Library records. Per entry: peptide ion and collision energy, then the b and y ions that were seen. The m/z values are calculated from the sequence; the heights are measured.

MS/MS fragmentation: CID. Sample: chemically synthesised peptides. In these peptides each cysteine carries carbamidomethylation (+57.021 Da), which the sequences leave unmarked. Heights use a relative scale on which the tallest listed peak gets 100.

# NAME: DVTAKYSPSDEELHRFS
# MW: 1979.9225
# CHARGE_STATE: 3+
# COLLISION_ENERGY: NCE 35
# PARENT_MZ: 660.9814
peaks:
pk 215.103 10 (b2)
pk 253.118 9 (y2)
pk 273.643 16 (y4²⁺)
pk 316.150 11 (b3)
pk 330.185 13 (y5²⁺)
pk 383.193 1 (b7²⁺)
pk 387.187 7 (b4)
pk 394.706 6 (y6²⁺)
pk 409.219 49 (y3)
pk 459.227 27 (y7²⁺)
pk 515.282 4 (b5)
pk 516.741 10 (y8²⁺)
pk 532.748 17 (b10²⁺)
pk 546.278 100 (y4)
pk 560.257 6 (y9²⁺)
pk 597.270 10 (b11²⁺)
pk 608.783 44 (y10²⁺)
pk 652.299 37 (y11²⁺)
pk 678.346 16 (b6)
pk 718.333 4 (b13²⁺)
pk 733.831 76 (y12²⁺)
pk 765.378 24 (b7)
pk 786.862 17 (b14²⁺)
pk 788.405 33 (y6)
pk 797.878 89 (y13²⁺)
pk 833.397 69 (y14²⁺)
pk 862.430 3 (b8)
pk 864.913 40 (b15²⁺)
pk 883.921 70 (y15²⁺)
pk 917.448 16 (y7)
pk 938.447 6 (b16²⁺)
pk 949.463 6 (b9)
pk 1032.474 6 (y8)
pk 1064.490 19 (b10)
pk 1119.506 4 (y9)
pk 1193.532 6 (b11)
pk 1216.559 9 (y10)
pk 1303.591 4 (y11)
pk 1322.575 11 (b12)
pk 1435.659 7 (b13)
pk 1466.655 3 (y12)

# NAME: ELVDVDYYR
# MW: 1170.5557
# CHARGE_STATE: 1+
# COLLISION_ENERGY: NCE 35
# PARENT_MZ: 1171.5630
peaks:
pk 457.229 1 (b4)
pk 501.246 71 (y3)
pk 616.273 4 (y4)
pk 715.341 100 (y5)
pk 830.368 5 (y6)
pk 834.388 2 (b7)
pk 929.436 3 (y7)
pk 1042.520 22 (y8)

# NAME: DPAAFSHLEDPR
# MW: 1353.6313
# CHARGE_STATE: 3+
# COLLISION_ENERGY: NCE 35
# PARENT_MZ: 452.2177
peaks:
pk 175.119 2 (y1)
pk 213.087 2 (b2)
pk 272.172 55 (y2)
pk 284.124 4 (b3)
pk 355.161 6 (b4)
pk 427.212 2 (y7²⁺)
pk 484.727 3 (b9²⁺)
pk 500.746 5 (y8²⁺)
pk 502.230 3 (b5)
pk 516.241 3 (y4)
pk 536.265 6 (y9²⁺)
pk 542.241 100 (b10²⁺)
pk 571.783 8 (y10²⁺)
pk 839.405 1 (b8)

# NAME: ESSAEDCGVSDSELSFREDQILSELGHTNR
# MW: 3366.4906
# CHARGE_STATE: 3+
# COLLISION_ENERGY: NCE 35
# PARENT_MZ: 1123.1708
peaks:
pk 390.210 3 (y3)
pk 457.228 4 (y8²⁺)
pk 504.194 2 (b5)
pk 513.770 3 (y9²⁺)
pk 527.268 4 (y4)
pk 570.312 2 (y10²⁺)
pk 584.290 14 (y5)
pk 619.221 4 (b6)
pk 634.341 6 (y11²⁺)
pk 691.855 2 (y12²⁺)
pk 697.374 14 (y6)
pk 756.376 2 (y13²⁺)
pk 779.251 4 (b7)
pk 826.417 8 (y7)
pk 834.427 15 (y14²⁺)
pk 836.273 2 (b8)
pk 907.961 19 (y15²⁺)
pk 913.449 26 (y8)
pk 928.884 2 (b17²⁺)
pk 935.341 9 (b9)
pk 951.477 38 (y16²⁺)
pk 993.405 3 (b18²⁺)
pk 1008.019 44 (y17²⁺)
pk 1022.373 17 (b10)
pk 1026.533 24 (y9)
pk 1072.540 12 (y18²⁺)
pk 1114.948 1 (b20²⁺)
pk 1116.056 4 (y19²⁺)
pk 1137.400 2 (b11)
pk 1139.617 7 (y10)
pk 1171.490 4 (b21²⁺)
pk 1173.570 20 (y20²⁺)
pk 1217.086 100 (y21²⁺)
pk 1224.432 2 (b12)
pk 1228.032 2 (b22²⁺)
pk 1266.620 18 (y22²⁺)
pk 1267.675 24 (y11)
pk 1271.548 4 (b23²⁺)
pk 1295.131 48 (y23²⁺)
pk 1336.069 2 (b24²⁺)
pk 1353.475 5 (b13)
pk 1375.146 50 (y24²⁺)
pk 1382.702 3 (y12)
pk 1392.611 3 (b25²⁺)
pk 1421.122 4 (b26²⁺)
pk 1432.659 43 (y25²⁺)
pk 1466.559 4 (b14)
pk 1489.651 8 (b27²⁺)
pk 1497.181 19 (y26²⁺)
pk 1511.745 4 (y13)
pk 1532.699 7 (y27²⁺)
pk 1540.175 2 (b28²⁺)
pk 1553.591 1 (b15)
pk 1576.215 3 (y28²⁺)
pk 1597.197 7 (b29²⁺)
pk 1700.659 1 (b16)

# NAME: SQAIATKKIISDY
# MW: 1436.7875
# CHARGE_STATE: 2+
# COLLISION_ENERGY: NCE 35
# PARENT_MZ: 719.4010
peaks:
pk 216.098 9 (b2)
pk 287.135 24 (b3)
pk 297.108 5 (y2)
pk 384.140 8 (y3)
pk 400.219 6 (b4)
pk 471.256 9 (b5)
pk 484.277 2 (y8²⁺)
pk 497.224 7 (y4)
pk 519.795 4 (y9²⁺)
pk 527.835 12 (b10²⁺)
pk 571.351 4 (b11²⁺)
pk 572.304 8 (b6)
pk 576.337 8 (y10²⁺)
pk 610.308 4 (y5)
pk 611.856 27 (y11²⁺)
pk 628.864 100 (b12²⁺)
pk 675.885 7 (y12²⁺)
pk 700.399 2 (b7)
pk 738.403 11 (y6)
pk 828.494 9 (b8)
pk 866.498 12 (y7)
pk 941.578 21 (b9)
pk 967.546 23 (y8)
pk 1038.583 44 (y9)
pk 1054.662 33 (b10)
pk 1141.694 3 (b11)
pk 1151.667 13 (y10)
pk 1222.704 11 (y11)

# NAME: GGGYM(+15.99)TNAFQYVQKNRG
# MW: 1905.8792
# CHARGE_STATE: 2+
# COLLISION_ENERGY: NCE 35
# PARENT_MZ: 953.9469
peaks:
pk 346.183 27 (y3)
pk 474.278 45 (y4)
pk 602.337 82 (y5)
pk 605.820 9 (y10²⁺)
pk 697.261 27 (b7)
pk 701.405 45 (y6)
pk 713.365 36 (y12²⁺)
pk 768.298 18 (b8)
pk 781.359 36 (b14²⁺)
pk 786.883 9 (y13²⁺)
pk 838.380 9 (b15²⁺)
pk 864.469 100 (y7)
pk 868.415 27 (y14²⁺)
pk 896.925 36 (y15²⁺)
pk 915.367 27 (b9)
pk 916.431 45 (b16²⁺)
pk 925.436 27 (y16²⁺)
pk 992.527 64 (y8)
pk 1139.596 82 (y9)
pk 1210.633 55 (y10)
pk 1305.557 9 (b12)
pk 1324.676 36 (y11)
pk 1425.723 27 (y12)

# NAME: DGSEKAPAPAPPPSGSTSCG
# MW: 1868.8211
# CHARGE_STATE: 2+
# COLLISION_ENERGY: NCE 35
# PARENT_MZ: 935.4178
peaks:
pk 389.130 2 (b4)
pk 517.225 4 (b5)
pk 568.203 1 (y6)
pk 588.262 13 (b6)
pk 685.315 2 (b7)
pk 741.356 6 (y16²⁺)
pk 752.288 8 (y8)
pk 756.352 37 (b8)
pk 774.370 1 (b17²⁺)
pk 805.878 4 (y17²⁺)
pk 817.886 3 (b18²⁺)
pk 849.341 17 (y9)
pk 853.405 3 (b9)
pk 877.904 3 (y19²⁺)
pk 897.902 8 (b19²⁺)
pk 924.442 53 (b10)
pk 946.393 100 (y10)
pk 1017.431 2 (y11)
pk 1021.495 6 (b11)
pk 1114.483 43 (y12)
pk 1118.548 3 (b12)
pk 1185.521 2 (y13)
pk 1282.573 23 (y14)
pk 1302.632 3 (b14)
pk 1353.610 8 (y15)
pk 1359.654 1 (b15)
pk 1446.686 2 (b16)
pk 1481.705 2 (y16)
pk 1547.734 2 (b17)
pk 1634.766 1 (b18)

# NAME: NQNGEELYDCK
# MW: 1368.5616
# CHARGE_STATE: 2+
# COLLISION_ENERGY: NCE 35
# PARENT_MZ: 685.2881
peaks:
pk 243.109 26 (b2)
pk 307.143 53 (y2)
pk 357.152 16 (b3)
pk 414.173 26 (b4)
pk 422.170 58 (y3)
pk 478.705 16 (y7²⁺)
pk 543.216 11 (b5)
pk 564.237 11 (y9²⁺)
pk 585.234 89 (y4)
pk 628.267 26 (y10²⁺)
pk 672.258 16 (b6)
pk 698.318 26 (y5)
pk 785.342 21 (b7)
pk 827.360 37 (y6)
pk 948.406 21 (b8)
pk 956.403 16 (y7)
pk 1013.424 58 (y8)
pk 1063.433 32 (b9)
pk 1127.467 100 (y9)
pk 1223.463 11 (b10)

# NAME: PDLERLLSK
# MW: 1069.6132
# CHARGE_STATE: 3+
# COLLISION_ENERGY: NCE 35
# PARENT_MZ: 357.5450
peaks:
pk 147.113 7 (y1)
pk 213.087 14 (b2)
pk 234.145 5 (y2)
pk 306.161 7 (b5²⁺)
pk 308.711 7 (y5²⁺)
pk 326.171 3 (b3)
pk 347.229 3 (y3)
pk 362.703 3 (b6²⁺)
pk 373.232 7 (y6²⁺)
pk 419.245 11 (b7²⁺)
pk 429.774 57 (y7²⁺)
pk 455.214 2 (b4)
pk 460.313 2 (y4)
pk 462.761 9 (b8²⁺)
pk 487.287 100 (y8²⁺)
pk 611.315 1 (b5)
pk 616.414 1 (y5)
pk 724.399 2 (b6)

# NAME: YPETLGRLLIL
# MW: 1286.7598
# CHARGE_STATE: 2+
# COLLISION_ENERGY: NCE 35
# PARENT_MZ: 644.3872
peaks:
pk 245.186 13 (y2)
pk 261.123 6 (b2)
pk 390.166 9 (b3)
pk 465.756 12 (b8²⁺)
pk 471.354 1 (y4)
pk 491.214 5 (b4)
pk 514.329 4 (y9²⁺)
pk 522.298 67 (b9²⁺)
pk 562.856 37 (y10²⁺)
pk 578.840 100 (b10²⁺)
pk 604.298 9 (b5)
pk 627.455 3 (y5)
pk 684.477 34 (y6)
pk 797.561 15 (y7)
pk 817.420 9 (b7)
pk 898.608 17 (y8)
pk 930.504 14 (b8)
pk 1027.651 16 (y9)
pk 1043.588 54 (b9)
pk 1124.704 2 (y10)
pk 1156.672 5 (b10)

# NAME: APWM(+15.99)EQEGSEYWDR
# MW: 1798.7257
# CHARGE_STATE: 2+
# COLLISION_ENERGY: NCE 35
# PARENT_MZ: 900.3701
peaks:
pk 290.146 8 (y2)
pk 355.176 9 (b3)
pk 476.225 28 (y3)
pk 502.212 9 (b4)
pk 631.254 13 (b5)
pk 639.289 55 (y4)
pk 723.286 2 (y11²⁺)
pk 759.313 13 (b6)
pk 768.331 23 (y5)
pk 816.325 32 (y12²⁺)
pk 855.363 28 (y6)
pk 864.852 75 (y13²⁺)
pk 888.356 19 (b7)
pk 912.385 100 (y7)
pk 945.377 4 (b8)
pk 1032.409 4 (b9)
pk 1041.427 68 (y8)
pk 1161.452 13 (b10)
pk 1169.486 45 (y9)
pk 1298.528 62 (y10)
pk 1324.515 9 (b11)
pk 1445.564 30 (y11)
pk 1510.594 6 (b12)
pk 1625.621 13 (b13)
pk 1631.643 15 (y12)

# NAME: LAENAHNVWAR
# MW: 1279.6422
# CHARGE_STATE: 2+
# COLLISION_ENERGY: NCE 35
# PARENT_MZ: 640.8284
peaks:
pk 185.128 3 (b2)
pk 246.156 7 (y2)
pk 314.171 3 (b3)
pk 323.177 1 (y5²⁺)
pk 375.680 3 (b7²⁺)
pk 391.706 18 (y6²⁺)
pk 427.225 4 (y7²⁺)
pk 428.214 5 (b4)
pk 432.235 48 (y3)
pk 484.246 36 (y8²⁺)
pk 499.251 14 (b5)
pk 518.254 1 (b9²⁺)
pk 531.304 27 (y4)
pk 548.768 59 (y9²⁺)
pk 553.773 4 (b10²⁺)
pk 584.286 49 (y10²⁺)
pk 636.310 1 (b6)
pk 645.347 16 (y5)
pk 750.353 16 (b7)
pk 782.406 100 (y6)
pk 849.421 30 (b8)
pk 853.443 36 (y7)
pk 967.486 25 (y8)
pk 1035.501 12 (b9)
pk 1096.528 22 (y9)
pk 1106.538 14 (b10)

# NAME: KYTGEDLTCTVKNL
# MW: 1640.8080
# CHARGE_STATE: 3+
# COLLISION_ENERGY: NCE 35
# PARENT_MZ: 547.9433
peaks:
pk 246.145 3 (y2)
pk 367.697 7 (y6²⁺)
pk 374.240 6 (y3)
pk 404.198 1 (b7²⁺)
pk 418.221 4 (y7²⁺)
pk 454.722 9 (b8²⁺)
pk 473.308 5 (y4)
pk 532.276 2 (y9²⁺)
pk 534.737 7 (b9²⁺)
pk 574.356 5 (y5)
pk 585.261 4 (b10²⁺)
pk 634.795 5 (b11²⁺)
pk 694.304 3 (b6)
pk 698.842 27 (b12²⁺)
pk 734.387 6 (y6)
pk 755.864 100 (b13²⁺)
pk 757.364 47 (y13²⁺)
pk 807.388 4 (b7)
pk 835.434 2 (y7)
pk 908.436 3 (b8)
pk 1268.583 2 (b11)